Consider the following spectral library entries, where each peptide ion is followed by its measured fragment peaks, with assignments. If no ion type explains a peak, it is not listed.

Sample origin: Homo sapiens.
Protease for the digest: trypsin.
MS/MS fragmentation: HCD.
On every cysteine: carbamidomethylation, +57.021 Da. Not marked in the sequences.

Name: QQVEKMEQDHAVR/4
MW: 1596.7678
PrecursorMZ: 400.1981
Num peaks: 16
101.0708 472 a1+
102.0550 633 imm. E
104.0528 513 imm. M
110.0710 594 imm. H
175.1184 706 y1+
239.1128 502 b2-H2O+
240.0961 602 b2-NH3+
241.6445 251 y4++
274.1852 275 y2+
345.2231 731 y3+
354.6741 447 y6-NH3++
418.6991 274 y7-H2O++
427.7051 446 y7++
482.2808 463 y4+
493.2250 840 y8++
557.2723 999 y9++
Match confidence: 0.99